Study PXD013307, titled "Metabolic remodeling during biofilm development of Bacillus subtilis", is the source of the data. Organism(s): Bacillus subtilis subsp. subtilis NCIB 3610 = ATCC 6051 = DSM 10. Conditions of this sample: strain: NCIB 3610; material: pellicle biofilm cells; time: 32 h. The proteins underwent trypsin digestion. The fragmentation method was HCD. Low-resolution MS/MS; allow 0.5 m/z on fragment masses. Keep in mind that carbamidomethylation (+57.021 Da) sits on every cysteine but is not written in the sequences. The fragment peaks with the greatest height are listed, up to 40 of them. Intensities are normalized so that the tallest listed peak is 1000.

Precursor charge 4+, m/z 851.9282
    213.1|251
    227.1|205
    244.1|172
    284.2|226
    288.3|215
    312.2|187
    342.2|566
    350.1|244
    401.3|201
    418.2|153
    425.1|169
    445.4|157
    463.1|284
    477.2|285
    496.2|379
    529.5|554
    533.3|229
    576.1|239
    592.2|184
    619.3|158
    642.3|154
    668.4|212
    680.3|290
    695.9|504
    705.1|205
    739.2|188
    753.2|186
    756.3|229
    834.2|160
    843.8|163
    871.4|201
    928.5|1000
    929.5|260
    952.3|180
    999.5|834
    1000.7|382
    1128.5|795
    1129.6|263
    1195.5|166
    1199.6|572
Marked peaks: 244.1 (b3), 284.2 (y4++), 496.2 (y3), 619.3 (b6), 668.4 (y5), 695.9 (y13++), 952.3 (y8), 1128.5 (y22++)
Top hit: TAAFEVCEQLGEAPDVLAIPVGNAGNITAYWK [high, 90%]
Molecular formula: C153H234N38O48S; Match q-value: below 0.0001; From protein: Threonine synthase (thrC, P04990); Location: 164-195; Protein's organism: Bacillus subtilis; Observed mass: 3403.684 Da; Order taken from the database: T1-A3, F4-V6, C7-L10, G11-I19, P20-A24, G25-I27, Y30-K32